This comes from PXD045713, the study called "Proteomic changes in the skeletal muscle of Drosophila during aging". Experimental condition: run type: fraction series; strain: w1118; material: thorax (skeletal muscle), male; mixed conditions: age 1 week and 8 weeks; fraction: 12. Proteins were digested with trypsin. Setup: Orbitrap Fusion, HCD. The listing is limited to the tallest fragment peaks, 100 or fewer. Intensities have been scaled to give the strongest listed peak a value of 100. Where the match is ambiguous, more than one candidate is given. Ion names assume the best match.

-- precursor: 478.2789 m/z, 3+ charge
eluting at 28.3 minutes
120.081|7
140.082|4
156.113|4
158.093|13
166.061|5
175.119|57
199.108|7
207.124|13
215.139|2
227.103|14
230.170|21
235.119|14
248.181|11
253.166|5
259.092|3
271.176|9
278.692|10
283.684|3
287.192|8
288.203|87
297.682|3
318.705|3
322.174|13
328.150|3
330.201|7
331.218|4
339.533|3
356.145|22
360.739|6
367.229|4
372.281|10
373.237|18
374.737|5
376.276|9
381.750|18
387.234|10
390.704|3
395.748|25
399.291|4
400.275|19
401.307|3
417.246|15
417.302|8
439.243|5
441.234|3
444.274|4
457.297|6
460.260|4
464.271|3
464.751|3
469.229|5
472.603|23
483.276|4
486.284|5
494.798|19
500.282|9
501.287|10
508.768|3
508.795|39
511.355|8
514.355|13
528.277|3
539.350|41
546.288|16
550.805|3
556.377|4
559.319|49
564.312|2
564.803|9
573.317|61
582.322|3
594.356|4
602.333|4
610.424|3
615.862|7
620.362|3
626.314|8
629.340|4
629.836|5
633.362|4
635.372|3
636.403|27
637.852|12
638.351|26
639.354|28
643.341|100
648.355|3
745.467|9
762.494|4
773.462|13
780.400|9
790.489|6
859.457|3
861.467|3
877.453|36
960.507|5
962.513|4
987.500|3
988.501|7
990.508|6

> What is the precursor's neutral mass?
1431.815 Da [(m/z − 1.00728) × 3].

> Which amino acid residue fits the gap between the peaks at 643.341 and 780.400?
Observed difference: 137.059. Matching residue: histidine (H). Residue mass: 137.059.

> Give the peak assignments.
- 175.119: y1
- 288.203: y2
- 417.246: y3
- 546.288: y4
- 643.341: y5
- 322.174: y5^2
- 780.400: y6
- 390.704: y6^2
- 877.453: y7
- 287.192: b1
- 400.275: b2
- 556.377: b3
- 278.692: b3^2
- 790.489: b5
- 395.748: b5^2
- 444.274: b6^2
- 508.795: b7^2
- 573.317: b8^2
- 158.093: y1-NH3
- 271.176: y2-NH3
- 528.277: y4-H2O
- 626.314: y5-NH3
- 508.768: y8-NH3^2
- 539.350: b3-NH3
- 636.403: b4-NH3
- 318.705: b4-NH3^2
- 773.462: b5-NH3
- 387.234: b5-NH3^2
- 500.282: b7-NH3^2
- 564.312: b8-H2O^2
- 564.803: b8-NH3^2
- 372.281: a2
- 762.494: a5
- 472.603: parent-NH3^3
- 199.108: internal PE-CO
- 207.124: internal PH-CO
- 227.103: internal PE
- 235.119: internal PH
- 259.092: internal EE
- 356.145: internal PEE
- 469.229: internal PEEI
- 230.170: cleaved tag

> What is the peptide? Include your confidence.
* (tmt)-GIRPHPEEIR (high)

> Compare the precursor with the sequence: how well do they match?
0.0 ppm, based on a calculated m/z of 478.2789.

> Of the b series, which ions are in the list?
b1, b2, b3, b5, b6, b7 and b8.

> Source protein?
Dolichyl-diphosphooligosaccharide--protein glycosyltransferase subunit 1 (CG33303-RA, R9S0M5), residues 132 to 141; it is shared, with other genes numbering 2.

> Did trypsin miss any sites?
No missed cleavages.